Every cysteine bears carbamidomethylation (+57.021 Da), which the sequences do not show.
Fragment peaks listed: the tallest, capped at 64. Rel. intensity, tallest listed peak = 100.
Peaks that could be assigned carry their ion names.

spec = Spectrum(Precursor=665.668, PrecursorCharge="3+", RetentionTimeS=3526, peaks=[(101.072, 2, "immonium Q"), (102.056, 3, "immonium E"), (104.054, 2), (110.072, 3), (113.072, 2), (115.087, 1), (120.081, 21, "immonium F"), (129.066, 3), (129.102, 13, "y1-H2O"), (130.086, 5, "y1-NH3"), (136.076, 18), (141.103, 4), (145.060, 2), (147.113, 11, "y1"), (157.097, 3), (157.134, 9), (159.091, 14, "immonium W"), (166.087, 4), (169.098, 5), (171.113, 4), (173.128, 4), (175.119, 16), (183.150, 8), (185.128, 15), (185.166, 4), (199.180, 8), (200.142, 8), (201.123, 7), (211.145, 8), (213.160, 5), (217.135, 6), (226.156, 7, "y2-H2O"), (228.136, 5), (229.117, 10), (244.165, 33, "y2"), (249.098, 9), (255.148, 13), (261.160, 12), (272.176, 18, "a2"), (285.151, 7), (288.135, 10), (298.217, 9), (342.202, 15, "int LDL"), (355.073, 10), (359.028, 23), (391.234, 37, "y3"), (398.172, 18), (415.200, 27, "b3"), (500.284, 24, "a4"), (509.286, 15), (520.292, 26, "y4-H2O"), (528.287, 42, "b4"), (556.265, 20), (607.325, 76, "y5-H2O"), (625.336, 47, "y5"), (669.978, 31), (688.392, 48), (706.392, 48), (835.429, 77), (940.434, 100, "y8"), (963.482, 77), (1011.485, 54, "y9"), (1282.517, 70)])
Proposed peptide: WLDLIQNTADAESFFPK - near certain
Mods: none | Chemical formula: C93H135N21O28 | Monoisotopic mass: 1993.9785 Da | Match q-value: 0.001 | Residues the ladder does not order: W1-D3, I5-T8, D10-E12, S13-F14

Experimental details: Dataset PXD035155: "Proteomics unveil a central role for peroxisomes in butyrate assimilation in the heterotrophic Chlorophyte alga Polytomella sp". The sample material stems from Polytomella sp. SAG 198.80. Sample conditions: strain: SAG 198.80; material: cells; medium: HBP medium with butyrate (1 gC/L); time: exponential growth phase. For digestion, trypsin was used. The instrument was Q Exactive HF.